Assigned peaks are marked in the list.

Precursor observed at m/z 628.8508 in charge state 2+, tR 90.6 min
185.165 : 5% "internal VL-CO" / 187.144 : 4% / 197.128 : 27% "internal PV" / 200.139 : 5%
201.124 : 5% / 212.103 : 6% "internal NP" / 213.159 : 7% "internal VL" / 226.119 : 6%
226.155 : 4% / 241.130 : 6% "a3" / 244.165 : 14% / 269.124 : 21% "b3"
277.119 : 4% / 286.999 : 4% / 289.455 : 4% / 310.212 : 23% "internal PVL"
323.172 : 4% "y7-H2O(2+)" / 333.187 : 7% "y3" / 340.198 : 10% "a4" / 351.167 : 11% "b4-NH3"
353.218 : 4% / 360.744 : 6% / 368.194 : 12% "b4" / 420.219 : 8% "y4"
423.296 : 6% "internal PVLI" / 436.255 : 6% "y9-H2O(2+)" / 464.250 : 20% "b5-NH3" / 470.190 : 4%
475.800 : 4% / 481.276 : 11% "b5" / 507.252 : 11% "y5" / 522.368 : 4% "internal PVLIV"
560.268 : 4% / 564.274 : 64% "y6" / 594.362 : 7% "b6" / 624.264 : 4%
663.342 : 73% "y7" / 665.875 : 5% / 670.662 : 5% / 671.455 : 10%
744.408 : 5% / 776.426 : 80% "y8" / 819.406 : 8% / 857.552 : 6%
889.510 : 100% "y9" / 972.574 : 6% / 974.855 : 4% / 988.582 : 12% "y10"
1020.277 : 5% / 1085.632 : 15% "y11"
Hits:
- GNPVLIVGSSTGR	very high
Modified residues: none; Molecular formula: C53H93N17O18; Intensity explained: 81%; Backbone bonds with an ion: 9 of 12

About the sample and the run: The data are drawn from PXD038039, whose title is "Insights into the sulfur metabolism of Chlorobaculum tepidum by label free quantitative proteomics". Source organism: Chlorobaculum tepidum TLS. Sample details: material: whole cell lysate; time: 20 hours post incubation. Peptides were produced with trypsin as the protease. Note that fragmentation was by HCD.